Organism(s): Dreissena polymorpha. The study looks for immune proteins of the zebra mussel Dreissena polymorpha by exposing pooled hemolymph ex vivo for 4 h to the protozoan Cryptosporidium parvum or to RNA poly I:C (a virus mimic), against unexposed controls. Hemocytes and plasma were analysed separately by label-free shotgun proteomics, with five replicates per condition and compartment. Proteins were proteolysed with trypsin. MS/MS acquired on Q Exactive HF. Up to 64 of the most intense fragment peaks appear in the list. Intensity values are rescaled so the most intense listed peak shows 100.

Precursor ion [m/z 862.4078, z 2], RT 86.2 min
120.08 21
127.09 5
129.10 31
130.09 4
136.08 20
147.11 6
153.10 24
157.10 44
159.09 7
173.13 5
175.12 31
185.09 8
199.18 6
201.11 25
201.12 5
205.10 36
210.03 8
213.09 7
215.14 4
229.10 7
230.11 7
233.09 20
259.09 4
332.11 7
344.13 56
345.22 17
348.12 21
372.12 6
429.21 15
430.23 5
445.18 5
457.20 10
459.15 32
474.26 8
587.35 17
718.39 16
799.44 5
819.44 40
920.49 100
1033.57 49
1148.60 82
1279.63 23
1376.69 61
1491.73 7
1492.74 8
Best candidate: TMDPMDITTMLEAVR, probability 99%
Calculated mass: 1722.7991 Da
Precursor error: +1.1 ppm
Backbone bonds with an ion: 12 of 14
Measured neutral mass: 1722.801 Da
Stretches of unproven order: T1-M2, A13-V14
Peaks accounted for: y1 +R = 175.12, y3 +AV = 345.22, y4 +E = 474.26, y5 +L = 587.35, y6 +M = 718.39, y7 +T = 819.44, y8 +T = 920.49, y9 +I = 1033.57, y10 +D = 1148.60, y11 +M = 1279.63, y12 +P = 1376.69, y13 +D = 1491.73, b2 +TM = 233.09, b3 +D = 348.12, b4 +P = 445.18, a2 = 205.10, internal DP-CO = 185.09, internal PM-CO = 201.11, internal DP = 213.09, internal IT = 215.14, internal PM = 229.10, internal MDP = 344.13, internal DPMD = 459.15, y13+i = 1492.74